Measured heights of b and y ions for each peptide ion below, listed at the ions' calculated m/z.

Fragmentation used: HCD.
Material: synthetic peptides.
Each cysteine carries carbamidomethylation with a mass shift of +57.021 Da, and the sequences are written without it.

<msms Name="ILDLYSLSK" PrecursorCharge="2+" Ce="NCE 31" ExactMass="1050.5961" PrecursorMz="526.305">
<peaks>
<p mz="147.1128" intensity="105" ann="y1+"/>
<p mz="227.1754" intensity="408" ann="b2+"/>
<p mz="234.1448" intensity="168" ann="y2+"/>
<p mz="342.2024" intensity="166" ann="b3+"/>
<p mz="347.2289" intensity="144" ann="y3+"/>
<p mz="355.7078" intensity="17" ann="y6++"/>
<p mz="434.2609" intensity="191" ann="y4+"/>
<p mz="469.7633" intensity="6" ann="y8++"/>
<p mz="597.3243" intensity="244" ann="y5+"/>
<p mz="618.3497" intensity="2" ann="b5+"/>
<p mz="710.4083" intensity="218" ann="y6+"/>
<p mz="825.4352" intensity="1000" ann="y7+"/>
<p mz="938.5193" intensity="398" ann="y8+"/>
</peaks>
</msms>

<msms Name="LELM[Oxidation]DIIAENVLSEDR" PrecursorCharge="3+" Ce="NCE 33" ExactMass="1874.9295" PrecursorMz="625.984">
<peaks>
<p mz="175.1190" intensity="575" ann="y1+"/>
<p mz="243.1339" intensity="99" ann="b2+"/>
<p mz="290.1459" intensity="235" ann="y2+"/>
<p mz="419.1885" intensity="114" ann="y3+"/>
<p mz="506.2205" intensity="643" ann="y4+"/>
<p mz="618.2803" intensity="190" ann="b5+"/>
<p mz="619.3046" intensity="1000" ann="y5+"/>
<p mz="718.3730" intensity="111" ann="y6+"/>
<p mz="731.3644" intensity="255" ann="b6+"/>
<p mz="832.4159" intensity="208" ann="y7+"/>
<p mz="844.4485" intensity="157" ann="b7+"/>
<p mz="915.4856" intensity="74" ann="b8+"/>
<p mz="1032.4956" intensity="97" ann="y9+"/>
</peaks>
</msms>

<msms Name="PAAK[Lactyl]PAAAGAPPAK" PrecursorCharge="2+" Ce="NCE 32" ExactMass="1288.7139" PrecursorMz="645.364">
<peaks>
<p mz="147.1128" intensity="190" ann="y1+"/>
<p mz="169.0972" intensity="327" ann="b2+"/>
<p mz="218.1499" intensity="24" ann="y2+"/>
<p mz="240.1343" intensity="244" ann="b3+"/>
<p mz="315.2027" intensity="171" ann="y3+"/>
<p mz="340.1923" intensity="31" ann="b7++"/>
<p mz="375.7109" intensity="74" ann="b8++"/>
<p mz="412.2554" intensity="743" ann="y4+"/>
<p mz="425.7427" intensity="35" ann="y10++"/>
<p mz="439.7402" intensity="9" ann="b10++"/>
<p mz="440.2504" intensity="637" ann="b4+"/>
<p mz="483.2926" intensity="7" ann="y5+"/>
<p mz="540.3140" intensity="46" ann="y6+"/>
<p mz="561.3193" intensity="27" ann="y12++"/>
<p mz="596.8379" intensity="9" ann="y13++"/>
<p mz="611.3511" intensity="36" ann="y7+"/>
<p mz="679.3774" intensity="17" ann="b7+"/>
<p mz="682.3882" intensity="45" ann="y8+"/>
<p mz="753.4254" intensity="42" ann="y9+"/>
<p mz="850.4781" intensity="1000" ann="y10+"/>
<p mz="878.4730" intensity="10" ann="b10+"/>
<p mz="1050.5942" intensity="56" ann="y11+"/>
<p mz="1121.6313" intensity="77" ann="y12+"/>
<p mz="1192.6685" intensity="78" ann="y13+"/>
</peaks>
</msms>

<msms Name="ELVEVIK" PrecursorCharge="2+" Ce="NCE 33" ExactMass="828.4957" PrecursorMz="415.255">
<peaks>
<p mz="147.1128" intensity="826" ann="y1+"/>
<p mz="243.1339" intensity="115" ann="b2+"/>
<p mz="260.1969" intensity="831" ann="y2+"/>
<p mz="294.1918" intensity="51" ann="y5++"/>
<p mz="342.2024" intensity="119" ann="b3+"/>
<p mz="359.2653" intensity="474" ann="y3+"/>
<p mz="488.3079" intensity="1000" ann="y4+"/>
<p mz="587.3763" intensity="755" ann="y5+"/>
<p mz="700.4603" intensity="50" ann="y6+"/>
</peaks>
</msms>

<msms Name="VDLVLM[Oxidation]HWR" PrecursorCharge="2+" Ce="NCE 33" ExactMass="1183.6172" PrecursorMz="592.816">
<peaks>
<p mz="175.1190" intensity="487" ann="y1+"/>
<p mz="215.1026" intensity="502" ann="b2+"/>
<p mz="323.1499" intensity="40" ann="y4++"/>
<p mz="328.1867" intensity="880" ann="b3+"/>
<p mz="361.1983" intensity="321" ann="y2+"/>
<p mz="379.6920" intensity="255" ann="y5++"/>
<p mz="427.2551" intensity="115" ann="b4+"/>
<p mz="429.2262" intensity="212" ann="y6++"/>
<p mz="485.7682" intensity="254" ann="y7++"/>
<p mz="498.2572" intensity="392" ann="y3+"/>
<p mz="540.3392" intensity="36" ann="b5+"/>
<p mz="543.2817" intensity="169" ann="y8++"/>
<p mz="645.2926" intensity="409" ann="y4+"/>
<p mz="758.3766" intensity="1000" ann="y5+"/>
<p mz="857.4451" intensity="444" ann="y6+"/>
<p mz="970.5291" intensity="182" ann="y7+"/>
<p mz="1085.5560" intensity="177" ann="y8+"/>
</peaks>
</msms>